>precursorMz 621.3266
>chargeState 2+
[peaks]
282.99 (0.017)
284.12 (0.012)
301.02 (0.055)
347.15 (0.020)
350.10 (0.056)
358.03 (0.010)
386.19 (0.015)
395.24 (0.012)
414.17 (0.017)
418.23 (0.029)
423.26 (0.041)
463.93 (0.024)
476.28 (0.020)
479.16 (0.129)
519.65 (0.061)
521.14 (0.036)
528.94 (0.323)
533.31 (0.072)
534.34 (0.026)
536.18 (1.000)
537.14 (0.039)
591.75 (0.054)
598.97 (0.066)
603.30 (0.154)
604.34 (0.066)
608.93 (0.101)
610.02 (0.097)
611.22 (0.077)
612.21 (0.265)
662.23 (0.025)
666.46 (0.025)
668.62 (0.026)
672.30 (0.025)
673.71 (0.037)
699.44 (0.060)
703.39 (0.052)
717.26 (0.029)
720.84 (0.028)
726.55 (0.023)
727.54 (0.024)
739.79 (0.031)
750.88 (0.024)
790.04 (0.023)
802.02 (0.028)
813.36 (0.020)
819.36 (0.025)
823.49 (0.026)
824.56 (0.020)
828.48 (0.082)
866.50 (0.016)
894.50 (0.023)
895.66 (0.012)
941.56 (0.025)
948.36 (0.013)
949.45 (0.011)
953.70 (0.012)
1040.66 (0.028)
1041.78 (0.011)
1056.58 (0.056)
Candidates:
1. GQDIEYIEIR(+6), 99%
PTMs: a heavy SILAC label on R10
Explained intensity: 53%
Bond coverage: 6 of 9
Protein match: DNA repair protein RAD50 (RAD50, Q92878)
Location: 1157-1166
Organism: Homo sapiens
Measured neutral mass: 1240.639 Da
Residues whose order the peaks leave open: G1-Q2, E8-R10
Annotated peaks:
b_3 301.02
b_4 414.17
y_3 423.26
y_8(2+) 528.94
y_4 536.18
y_4+i 537.14
parent-H2O(2+) 612.21
y_5 699.44
b_7 819.36
y_6 828.48
y_7 941.56
y_8 1056.58

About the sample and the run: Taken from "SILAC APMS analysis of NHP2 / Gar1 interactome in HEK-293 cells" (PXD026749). The sample derives from Homo sapiens. Experimental condition: strain: HEK293 Flp-In T-REx; material: GFP-Trap immunoprecipitate from whole-cell extract; treatment: doxycycline induction of GFP-tagged bait; time: 3 h induction; extract: SDS-PAGE gel slices, in-gel trypsin digest; mixed silac conditions: parental control cells (light), GFP-NHP2 (medium), GFP-GAR1 (heavy). The protease here was trypsin. The experiment used LTQ Orbitrap Elite as its mass spectrometer. Expect fragment mass errors of up to 0.5 m/z.